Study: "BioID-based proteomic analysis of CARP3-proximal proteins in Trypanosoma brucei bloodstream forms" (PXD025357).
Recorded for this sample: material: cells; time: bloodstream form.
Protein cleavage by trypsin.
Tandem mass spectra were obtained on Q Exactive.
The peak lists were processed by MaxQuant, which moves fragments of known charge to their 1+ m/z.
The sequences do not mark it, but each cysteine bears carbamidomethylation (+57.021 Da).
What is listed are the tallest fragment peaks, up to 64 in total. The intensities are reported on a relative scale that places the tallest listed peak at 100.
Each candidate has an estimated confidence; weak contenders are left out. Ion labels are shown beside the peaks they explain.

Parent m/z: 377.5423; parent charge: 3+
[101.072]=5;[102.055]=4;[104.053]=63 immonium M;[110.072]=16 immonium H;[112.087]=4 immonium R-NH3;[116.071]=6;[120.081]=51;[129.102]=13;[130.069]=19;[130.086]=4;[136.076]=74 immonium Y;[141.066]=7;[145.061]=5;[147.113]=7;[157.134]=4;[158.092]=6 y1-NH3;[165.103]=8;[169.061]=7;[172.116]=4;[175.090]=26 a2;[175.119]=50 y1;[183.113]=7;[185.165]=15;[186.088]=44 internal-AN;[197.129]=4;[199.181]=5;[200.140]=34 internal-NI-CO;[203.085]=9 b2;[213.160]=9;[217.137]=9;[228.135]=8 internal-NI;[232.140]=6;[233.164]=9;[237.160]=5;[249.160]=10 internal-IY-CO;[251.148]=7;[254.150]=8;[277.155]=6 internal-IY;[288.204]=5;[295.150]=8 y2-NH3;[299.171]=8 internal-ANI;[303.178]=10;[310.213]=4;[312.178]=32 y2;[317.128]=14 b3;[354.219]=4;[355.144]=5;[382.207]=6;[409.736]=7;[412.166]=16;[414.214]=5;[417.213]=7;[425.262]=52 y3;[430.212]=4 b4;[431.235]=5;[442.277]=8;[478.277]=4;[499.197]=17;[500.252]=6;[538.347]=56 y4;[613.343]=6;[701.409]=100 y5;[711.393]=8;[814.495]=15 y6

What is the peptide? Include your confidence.
MANIYLIHR (high)

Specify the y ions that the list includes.
y1, y2, y3, y4, y5 and y6.

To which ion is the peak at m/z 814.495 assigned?
What appears at m/z 814.495 is y6, namely the last 6 residues (IYLIHR), charge 1+.

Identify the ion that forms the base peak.
Ion: y5. m/z: 701.409. Corresponds to the last 5 residues (YLIHR), charge 1+.

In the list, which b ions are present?
b2, b3 and b4.